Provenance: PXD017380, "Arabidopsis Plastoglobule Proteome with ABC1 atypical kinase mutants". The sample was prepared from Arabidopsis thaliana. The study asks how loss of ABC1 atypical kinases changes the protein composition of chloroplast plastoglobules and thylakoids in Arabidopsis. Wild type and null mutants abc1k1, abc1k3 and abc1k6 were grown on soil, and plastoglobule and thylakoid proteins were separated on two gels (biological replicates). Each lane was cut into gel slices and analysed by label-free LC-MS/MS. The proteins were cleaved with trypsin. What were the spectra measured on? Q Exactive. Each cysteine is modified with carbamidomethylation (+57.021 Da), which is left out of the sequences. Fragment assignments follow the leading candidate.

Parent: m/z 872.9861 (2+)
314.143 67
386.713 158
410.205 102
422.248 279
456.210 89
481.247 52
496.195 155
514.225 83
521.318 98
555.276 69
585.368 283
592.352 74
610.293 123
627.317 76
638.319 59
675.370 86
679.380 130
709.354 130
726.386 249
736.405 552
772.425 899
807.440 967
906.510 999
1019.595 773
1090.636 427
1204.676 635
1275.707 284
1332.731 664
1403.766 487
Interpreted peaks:
422.248 y4
521.318 y5
592.352 y6
679.380 y7
736.405 y8
807.440 y9
906.510 y10
1019.595 y11
1090.636 y12
1204.676 y13
1275.707 y14
1332.731 y15
1403.766 y16
726.386 b8
638.319 b7-NH3
709.354 b8-NH3
ID: VIEAGANALVAGSAVFGAK
Confidence: confident
Error: +3.3 ppm
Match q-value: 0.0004
Neutral mass: 1743.958 Da
Order not fixed by the main ion series: V1-E3, F16-K19